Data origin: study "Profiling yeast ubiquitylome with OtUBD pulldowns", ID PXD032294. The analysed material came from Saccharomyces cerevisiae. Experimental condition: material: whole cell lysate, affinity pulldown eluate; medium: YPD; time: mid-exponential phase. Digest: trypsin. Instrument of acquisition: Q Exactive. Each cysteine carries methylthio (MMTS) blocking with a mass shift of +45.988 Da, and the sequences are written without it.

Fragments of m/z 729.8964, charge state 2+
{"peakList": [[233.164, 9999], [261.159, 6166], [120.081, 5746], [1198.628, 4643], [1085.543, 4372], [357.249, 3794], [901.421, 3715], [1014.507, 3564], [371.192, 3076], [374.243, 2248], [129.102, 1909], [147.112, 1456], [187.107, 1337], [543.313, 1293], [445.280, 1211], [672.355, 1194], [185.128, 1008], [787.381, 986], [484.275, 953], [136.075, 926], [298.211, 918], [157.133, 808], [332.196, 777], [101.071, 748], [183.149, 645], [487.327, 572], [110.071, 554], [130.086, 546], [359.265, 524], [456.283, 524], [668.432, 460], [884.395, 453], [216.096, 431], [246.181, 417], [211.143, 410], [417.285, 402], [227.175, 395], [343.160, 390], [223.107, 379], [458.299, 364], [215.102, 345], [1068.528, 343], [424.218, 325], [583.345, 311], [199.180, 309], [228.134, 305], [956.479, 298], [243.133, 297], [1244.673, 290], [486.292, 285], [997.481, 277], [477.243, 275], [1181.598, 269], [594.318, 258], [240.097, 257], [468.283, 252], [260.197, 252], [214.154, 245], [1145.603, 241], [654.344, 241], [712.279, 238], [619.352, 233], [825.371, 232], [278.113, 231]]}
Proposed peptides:
1. FILALNDEGEPIK, 99%
PTMs: none
Molecular formula: C67H107N15O21
Calculated monoisotopic mass: 1457.7766 Da
Intensity explained: 78%
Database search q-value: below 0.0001
Source protein: 26S proteasome regulatory subunit RPN1 (RPN1, P38764)
Order not fixed by the main ion series: F1-I2
Identified fragments: 120.08 immonium F, 129.10 y(1)-H2O, 130.09 y(1)-NH3, 147.11 y(1), 157.13 int(LA-CO), 183.15 int(PI-CO), 185.13 int(LA), 199.18 int(IL-CO), 211.14 int(PI), 227.18 int(IL), 228.13 int(LN), 233.16 a(2), 260.20 y(2), 261.16 b(2), 298.21 int(ILA), 343.16 int(LND), 357.25 y(3), 374.24 b(3), 417.29 a(4), 445.28 b(4), 468.28 y(4)-H2O, 486.29 y(4), 543.31 y(5), 654.34 y(6)-H2O, 672.36 y(6), 787.38 y(7), 884.40 y(8)-NH3, 901.42 y(8), 997.48 y(9)-NH3, 1014.51 y(9), 1085.54 y(10), 1198.63 y(11)